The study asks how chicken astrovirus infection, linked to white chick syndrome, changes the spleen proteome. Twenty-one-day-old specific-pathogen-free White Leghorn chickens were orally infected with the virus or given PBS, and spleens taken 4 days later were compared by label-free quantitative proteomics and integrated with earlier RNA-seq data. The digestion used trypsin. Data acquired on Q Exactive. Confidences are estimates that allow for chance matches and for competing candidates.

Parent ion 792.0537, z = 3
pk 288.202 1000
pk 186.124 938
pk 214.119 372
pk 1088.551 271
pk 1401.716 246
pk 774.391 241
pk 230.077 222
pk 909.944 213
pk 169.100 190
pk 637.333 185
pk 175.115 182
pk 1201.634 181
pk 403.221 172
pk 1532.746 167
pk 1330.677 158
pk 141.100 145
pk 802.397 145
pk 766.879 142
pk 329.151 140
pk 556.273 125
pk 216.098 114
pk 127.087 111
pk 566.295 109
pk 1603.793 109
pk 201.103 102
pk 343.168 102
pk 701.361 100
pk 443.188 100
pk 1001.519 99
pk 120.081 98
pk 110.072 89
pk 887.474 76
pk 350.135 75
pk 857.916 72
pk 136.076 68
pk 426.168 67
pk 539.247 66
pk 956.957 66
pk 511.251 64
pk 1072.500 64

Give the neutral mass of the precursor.
Computed: 2373.139 Da. Method: (m/z − 1.00728) × 3.

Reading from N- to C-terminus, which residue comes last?
It is arginine (R).

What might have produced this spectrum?
1) NVDNLSQAMAELSNLHAYN(+0.98)LR 99%

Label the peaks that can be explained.
288.202 = y2, 186.124 = a2, 214.119 = b2, 1088.551 = y9, 1401.716 = y12, 774.391 = y6, 230.077 = int. DN, 909.944 = y16++, 637.333 = y5, 1201.634 = y10, 1532.746 = y13, 1330.677 = y11, 802.397 = y14++, 766.879 = y13++, 556.273 = b5, 216.098 = int. SQ, 566.295 = y4, 1603.793 = y14, 701.361 = y12++, 443.188 = b4, 1001.519 = y8, 110.072 = imm H, 887.474 = y7, 350.135 = int. AYN(+0.98), 857.916 = y15-NH3++, 136.076 = imm Y, 539.247 = b5-NH3, 1072.500 = y19-NH3++